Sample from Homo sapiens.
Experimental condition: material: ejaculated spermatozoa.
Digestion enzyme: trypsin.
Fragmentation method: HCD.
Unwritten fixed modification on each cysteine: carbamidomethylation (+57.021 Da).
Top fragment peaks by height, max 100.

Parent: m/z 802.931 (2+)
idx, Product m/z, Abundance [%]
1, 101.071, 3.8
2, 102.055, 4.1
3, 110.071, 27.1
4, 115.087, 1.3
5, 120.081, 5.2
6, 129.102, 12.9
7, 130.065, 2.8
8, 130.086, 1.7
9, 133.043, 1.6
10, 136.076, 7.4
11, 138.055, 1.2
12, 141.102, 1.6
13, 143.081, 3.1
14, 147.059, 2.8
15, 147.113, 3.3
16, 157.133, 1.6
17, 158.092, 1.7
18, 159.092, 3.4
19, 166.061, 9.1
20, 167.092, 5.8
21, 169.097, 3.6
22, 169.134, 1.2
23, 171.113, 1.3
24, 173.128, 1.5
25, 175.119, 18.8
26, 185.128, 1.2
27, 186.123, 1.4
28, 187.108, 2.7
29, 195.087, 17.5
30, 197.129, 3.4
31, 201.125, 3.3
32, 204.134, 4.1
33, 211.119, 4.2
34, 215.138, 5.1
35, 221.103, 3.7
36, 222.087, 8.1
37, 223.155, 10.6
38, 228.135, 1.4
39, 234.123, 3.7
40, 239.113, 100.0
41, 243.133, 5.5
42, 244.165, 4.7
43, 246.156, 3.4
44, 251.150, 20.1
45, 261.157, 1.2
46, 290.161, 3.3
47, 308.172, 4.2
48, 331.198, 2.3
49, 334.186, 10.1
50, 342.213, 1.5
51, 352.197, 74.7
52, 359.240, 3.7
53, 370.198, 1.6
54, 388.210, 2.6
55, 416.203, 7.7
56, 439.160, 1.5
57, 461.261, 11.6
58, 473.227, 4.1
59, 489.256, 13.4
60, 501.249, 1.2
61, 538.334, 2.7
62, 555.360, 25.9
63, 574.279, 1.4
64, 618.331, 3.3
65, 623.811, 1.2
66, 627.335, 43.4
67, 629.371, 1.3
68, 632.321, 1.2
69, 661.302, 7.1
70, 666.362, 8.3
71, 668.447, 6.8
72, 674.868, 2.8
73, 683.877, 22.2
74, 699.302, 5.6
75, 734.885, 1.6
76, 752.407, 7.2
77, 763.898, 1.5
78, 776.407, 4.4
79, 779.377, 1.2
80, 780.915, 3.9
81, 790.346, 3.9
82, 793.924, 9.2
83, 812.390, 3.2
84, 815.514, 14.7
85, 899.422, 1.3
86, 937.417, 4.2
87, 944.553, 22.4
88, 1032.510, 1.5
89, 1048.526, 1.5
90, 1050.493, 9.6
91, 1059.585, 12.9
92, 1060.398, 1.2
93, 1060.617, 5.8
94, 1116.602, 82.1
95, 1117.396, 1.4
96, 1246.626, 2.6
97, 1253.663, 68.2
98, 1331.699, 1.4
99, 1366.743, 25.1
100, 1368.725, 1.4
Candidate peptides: {"THLHGDEFLPVLAR": 0.99}
Modifications: none
Monoisotopic mass: 1603.8471 Da
Observed mass: 1603.847 Da
Residues whose order the peaks leave open: none
What each peak is:
102.055  imm(E)
110.071  imm(H)
120.081  imm(F)
157.133  internal LA-CO
158.092  y1-NH3
167.092  internal HG-CO
169.134  internal PV-CO
175.119  y1
185.128  internal LA
195.087  internal HG
197.129  internal PV
211.119  a2
221.103  b2-H2O
223.155  internal HL-CO
239.113  b2
246.156  y2
251.150  internal HL
308.172  internal LHG
334.186  b3-H2O
342.213  y3-NH3
352.197  b3
359.240  y3
388.210  internal HLH
439.160  internal HGDE
461.261  a4
489.256  b4
538.334  y5-NH3
555.360  y5
574.279  b10^2
618.331  y11-H2O^2
623.811  b11^2
627.335  y11^2
661.302  b6
668.447  y6
674.868  y12-H2O^2
683.877  y12^2
752.407  y13^2
790.346  b7
793.924  precursor-H2O^2
815.514  y7
937.417  b8
944.553  y8
1050.493  b9
1059.585  y9
1116.602  y10
1246.626  b11
1253.663  y11
1366.743  y12